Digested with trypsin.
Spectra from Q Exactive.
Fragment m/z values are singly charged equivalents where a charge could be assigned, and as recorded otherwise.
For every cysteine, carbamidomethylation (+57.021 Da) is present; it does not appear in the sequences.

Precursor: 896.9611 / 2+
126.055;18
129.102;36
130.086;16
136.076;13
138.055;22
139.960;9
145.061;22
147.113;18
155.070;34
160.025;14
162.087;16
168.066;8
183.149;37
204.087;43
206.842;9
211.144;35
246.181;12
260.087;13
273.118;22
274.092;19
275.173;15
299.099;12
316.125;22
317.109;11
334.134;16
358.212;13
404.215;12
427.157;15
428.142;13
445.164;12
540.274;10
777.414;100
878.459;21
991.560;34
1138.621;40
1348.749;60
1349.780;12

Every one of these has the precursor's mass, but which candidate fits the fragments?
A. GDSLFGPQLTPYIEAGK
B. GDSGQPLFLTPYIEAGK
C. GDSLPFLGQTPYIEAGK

Candidate B. A count of matched b and y ions gives 7 for A, 11 for B and 6 for C.

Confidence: high, 99%
Ion assignments: 129.102 is y1-H2O, 130.086 is y1-NH3, 136.076 is imm. Y, 145.061 is a2, 147.113 is y1, 183.149 is internal PL-CO, 211.144 is internal PL, 260.087 is b3, 273.118 is internal SGQ, 275.173 is y3, 299.099 is b4-H2O, 317.109 is b4, 358.212 is internal PLF, 404.215 is y4, 427.157 is b5-H2O, 428.142 is b5-NH3, 445.164 is b5, 777.414 is y7, 878.459 is y8, 991.560 is y9, 1138.621 is y10, 1348.749 is y12